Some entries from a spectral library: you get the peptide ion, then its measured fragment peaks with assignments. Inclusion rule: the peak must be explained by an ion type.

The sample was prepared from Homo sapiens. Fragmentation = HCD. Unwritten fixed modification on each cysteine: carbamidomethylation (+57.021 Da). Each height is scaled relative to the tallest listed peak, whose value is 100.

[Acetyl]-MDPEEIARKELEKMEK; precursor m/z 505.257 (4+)
102.056 9 E immonium
104.054 77 M immonium
129.103 27 y1-H2O
130.088 9 y1-NH3
146.064 92 a1
147.114 16 y1
174.060 68 b1
185.094 28 internal DP-CO
199.109 16 internal PE-CO
213.088 16 internal DP
227.104 15 internal PE
258.147 10 y2-H2O
276.158 7 y2
289.088 9 b2
342.132 11 internal DPE
356.148 7 internal PEE
407.199 9 y3
433.239 22 y14^4
433.487 17 y14^4 iso1
471.175 8 internal DPEE
535.292 8 y4
544.964 6 y13^3
545.299 9 y13^3 iso1
577.314 100 y14^3
615.656 40 y15^3
631.354 14 y10^2
664.338 5 y5
687.895 22 y11^2
688.396 22 y11^2 iso1
743.411 11 y12-H2O^2
743.903 13 y12-NH3^2
752.418 47 y12^2
777.422 6 y6
807.937 9 y13-H2O^2
808.436 12 y13-H2O^2 iso1
816.940 44 y13^2
Confidence: very strong

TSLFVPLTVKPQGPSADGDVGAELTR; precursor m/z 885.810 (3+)
120.082 8 F immonium
175.120 2 y1
183.151 4 internal PL-CO
189.089 4 b2
201.125 4 internal SL
211.146 5 internal PL
233.167 4 internal LF-CO
247.147 2 internal FV
261.162 6 internal LF
284.163 27 b3-H2O
294.184 8 internal PLT-H2O
302.174 20 b3
312.195 12 internal PLT
330.183 5 internal SLF-H2O
348.196 6 internal SLF
411.261 8 internal VPLT
421.249 10 a4
431.233 7 b4-H2O
449.243 21 b4
520.320 7 a5
530.302 10 b5-H2O
539.359 10 internal PLTVK
548.312 11 b5
646.358 4 y6
745.429 12 y7
785.384 6 y16^2
849.424 7 y17^2
898.968 5 y18^2
917.480 12 y9
949.493 6 y19^2
949.993 11 y19^2 iso1
1045.558 6 y21-H2O^2
1054.564 100 y21^2
1104.096 11 y22^2
1177.635 6 y23^2
1287.618 5 y13
1344.649 6 y14
1569.767 34 y16
Confidence: very strong

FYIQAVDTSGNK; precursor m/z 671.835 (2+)
147.112 15 y1
242.149 19 internal IQ
283.143 100 a2
311.138 78 b2
313.186 10 internal IQA
318.178 8 y3
405.213 16 y4
424.222 7 b3
451.223 12 y9-H2O^2
506.258 21 y5
621.279 32 y6
720.352 40 y7
791.388 81 y8
901.441 13 y9-H2O
902.419 50 y9-NH3
919.447 53 y9
1032.529 54 y10
1082.504 13 b10
Confidence: very strong